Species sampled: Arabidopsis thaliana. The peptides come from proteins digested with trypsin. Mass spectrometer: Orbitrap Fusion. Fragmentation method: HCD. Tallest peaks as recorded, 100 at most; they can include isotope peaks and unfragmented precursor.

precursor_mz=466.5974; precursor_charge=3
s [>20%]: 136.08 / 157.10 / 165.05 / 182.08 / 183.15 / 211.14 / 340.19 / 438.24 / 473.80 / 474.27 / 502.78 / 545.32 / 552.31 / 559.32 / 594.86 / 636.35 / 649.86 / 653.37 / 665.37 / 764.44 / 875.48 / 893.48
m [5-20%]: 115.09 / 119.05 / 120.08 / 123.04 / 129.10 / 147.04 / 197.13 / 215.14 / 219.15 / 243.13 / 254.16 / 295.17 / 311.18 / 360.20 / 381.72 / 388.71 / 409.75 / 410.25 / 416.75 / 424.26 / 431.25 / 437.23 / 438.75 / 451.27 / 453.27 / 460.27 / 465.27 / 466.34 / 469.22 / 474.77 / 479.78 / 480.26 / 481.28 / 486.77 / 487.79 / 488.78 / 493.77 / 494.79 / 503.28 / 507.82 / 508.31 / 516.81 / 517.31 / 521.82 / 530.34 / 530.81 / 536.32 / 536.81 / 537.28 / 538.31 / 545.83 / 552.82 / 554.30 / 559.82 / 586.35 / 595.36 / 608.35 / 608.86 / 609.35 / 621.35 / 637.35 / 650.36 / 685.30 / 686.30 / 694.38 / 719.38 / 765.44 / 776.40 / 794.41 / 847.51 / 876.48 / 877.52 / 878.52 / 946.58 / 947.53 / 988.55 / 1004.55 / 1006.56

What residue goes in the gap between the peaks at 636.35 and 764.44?
Difference 128.09, in line with lysine (K) (residue mass 128.09).

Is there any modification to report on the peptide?
No modification to report.

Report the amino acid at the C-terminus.
Tyrosine (Y)

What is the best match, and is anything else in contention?
- VGPRPEKPIEIY (99%)

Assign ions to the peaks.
{"182.08": "y1", "136.08": "imm. Y", "764.44": "b7", "636.35": "b6", "649.86": "y11++", "340.19": "internal-PIE", "552.31": "b10++", "157.10": "b2", "608.35": "a6", "410.25": "b4", "129.10": "a2", "650.36": "y11++ M+1", "621.35": "y10++", "295.17": "y2", "431.25": "b8++", "311.18": "internal-GPR", "765.44": "b7 M+1", "487.79": "b9++", "552.82": "b10++ M+1", "480.26": "internal-PRPE", "637.35": "b6 M+1", "453.27": "internal-PIEI", "609.35": "a6 M+1", "694.38": "internal-PEKPIE"}

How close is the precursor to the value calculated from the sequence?
The calculated m/z equals 466.5978; accordingly, the error equals -0.8 ppm.